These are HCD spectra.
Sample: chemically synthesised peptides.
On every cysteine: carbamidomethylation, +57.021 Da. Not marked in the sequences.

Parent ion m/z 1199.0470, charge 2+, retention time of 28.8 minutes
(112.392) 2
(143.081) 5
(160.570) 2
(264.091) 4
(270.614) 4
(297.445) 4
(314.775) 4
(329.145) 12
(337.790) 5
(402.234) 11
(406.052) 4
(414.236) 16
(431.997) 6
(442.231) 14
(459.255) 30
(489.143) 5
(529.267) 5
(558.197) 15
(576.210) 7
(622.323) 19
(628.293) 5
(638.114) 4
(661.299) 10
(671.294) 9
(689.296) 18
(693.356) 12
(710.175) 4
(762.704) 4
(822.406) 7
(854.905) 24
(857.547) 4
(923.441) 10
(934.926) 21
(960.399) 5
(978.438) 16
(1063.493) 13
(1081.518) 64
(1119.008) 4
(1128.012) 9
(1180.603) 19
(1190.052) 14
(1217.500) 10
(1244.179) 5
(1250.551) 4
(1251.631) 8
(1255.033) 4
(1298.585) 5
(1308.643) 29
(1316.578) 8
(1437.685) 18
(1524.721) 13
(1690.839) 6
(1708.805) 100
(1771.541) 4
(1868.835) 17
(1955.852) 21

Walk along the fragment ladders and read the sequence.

Given a precursor m/z of 1199.0470 and a charge of 2+, the neutral mass equals 2396.079 Da.

Reading from the C-terminal end, the y series starts at water plus a proton (19.018):
y? 402.234: +383.216 = a gap, left open
y? 459.255: +57.021 = G
y? 622.323: +163.068 = Y
y? 693.356: +71.033 = A
y? 822.406: +129.050 = E
y? 923.441: +101.035 = T
y? 1081.518: +158.077 = maybe A + S, or G + T; order not shown
y? 1180.603: +99.085 = V
y? 1251.631: +71.028 = A
y? 1308.643: +57.012 = G
y? 1437.685: +129.042 = E
y? 1524.721: +87.036 = S
y? 1708.805: +184.084 = maybe P + S; order not shown
y? 1868.835: +160.030 = C(+57.02)
y? 1955.852: +87.017 = S
The gap from the last y ion to the whole peptide (MH+) is 441.23, which corresponds to a gap, left open

b series, read from the N-terminus, starting from a proton (1.007):
b2 143.081: +142.074 = perhaps A + A
b? 329.145: +186.064 = maybe W, or A + D, or E + G; order not shown
b? 442.231: +113.086 = L/I
b? 529.267: +87.036 = S
b? 689.296: +160.029 = C(+57.02)
b? 960.399: +271.103 = a gap, left open
b? 1217.500: +257.101 = maybe A + W, or C(+57.02) + P, or E + Q; order not shown
b? 1316.578: +99.078 = V

Together the steps give [142.074][186.064]LSC[184.084]SEGAV[158.077]TEAYG[383.216], with each open stretch written as its mass. Mass does not tell L from I, so L stands for either.

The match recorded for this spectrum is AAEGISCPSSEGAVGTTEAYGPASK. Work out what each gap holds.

Gap 142.074 -> AA (142.074)
Gap 186.064 -> EG (186.064)
Gap 184.084 -> PS (184.085)
Gap 158.077 -> GT (158.069)
Gap 383.216 -> PASK (383.217)
Calculated mass 2396.080 Da; observed 2396.079 Da.

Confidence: almost certain, 99%
Peak annotations:
- 402.234: y4+
- 459.255: y5+
- 622.323: y6+
- 693.356: y7+
- 822.406: y8+
- 923.441: y9+
- 1081.518: y11+
- 1180.603: y12+
- 1251.631: y13+
- 1308.643: y14+
- 1437.685: y15+
- 1524.721: y16+
- 1708.805: y18+
- 854.905: y18++
- 1868.835: y19+
- 934.926: y19++
- 1955.852: y20+
- 978.438: y20++
- 1063.493: y22++
- 1128.012: y23++
- 143.081: b2+
- 329.145: b4+
- 442.231: b5+
- 529.267: b6+
- 689.296: b7+
- 960.399: b10+
- 1217.500: b13+
- 1316.578: b14+
- 1119.008: y23-H2O++
- 671.294: b7-H2O+
- 1298.585: b14-H2O+
- 414.236: a5+
- 661.299: a7+
- 1190.052: parent-H2O++